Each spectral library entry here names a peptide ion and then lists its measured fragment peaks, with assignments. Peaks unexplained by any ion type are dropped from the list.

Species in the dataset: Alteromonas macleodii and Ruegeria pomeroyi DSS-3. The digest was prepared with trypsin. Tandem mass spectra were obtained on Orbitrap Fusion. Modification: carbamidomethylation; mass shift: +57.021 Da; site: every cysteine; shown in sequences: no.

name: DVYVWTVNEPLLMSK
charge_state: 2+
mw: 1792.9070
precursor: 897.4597
ms2:
  159.091: 25  # imm W
  183.149: 15  # PL-CO internal
  187.107: 33  # a2
  199.107: 4  # EP-CO internal
  201.123: 11  # TV internal
  211.144: 12  # PL internal
  215.102: 62  # b2
  227.103: 5  # EP internal
  234.145: 27  # y2
  235.144: 28  # VY-CO internal
  244.093: 6  # NE internal
  263.138: 18  # VY internal
  286.154: 5  # VW internal
  288.134: 5  # WT internal
  324.227: 12  # PLL internal
  341.144: 4  # NEP internal
  343.160: 4  # VNE internal
  365.185: 25  # y3
  378.165: 100  # b3
  449.236: 6  # a4
  455.265: 20  # PLLM internal
  477.234: 24  # b4
  478.265: 12  # y4
  688.405: 61  # y6
  817.448: 6  # y7
  931.486: 21  # y8
  1030.556: 15  # y9
  1131.602: 29  # y10
  1317.685: 40  # y11
  1318.692: 42  # y11 iso1
  1416.760: 4  # y12
Chance of being right: 99%

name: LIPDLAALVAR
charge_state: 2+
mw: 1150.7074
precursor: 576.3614
ms2:
  157.134: 6  # LA-CO internal
  158.093: 10  # y1-NH3
  171.113: 5  # VA internal
  175.119: 47  # y1
  185.092: 30  # PD-CO internal
  185.129: 9  # LA internal
  199.180: 69  # a2
  213.087: 100  # PD internal
  227.175: 18  # b2
  246.156: 14  # y2
  256.166: 10  # LAA internal
  326.171: 43  # IPD internal
  345.223: 21  # y3
  397.207: 16  # PDLA internal
  458.309: 22  # y4
  463.277: 45  # y9(2+)
  529.345: 59  # y5
  581.328: 5  # PDLAAL internal
  600.382: 80  # y6
  713.466: 83  # y7
  828.491: 52  # y8
  925.546: 99  # y9
Chance of being right: 99%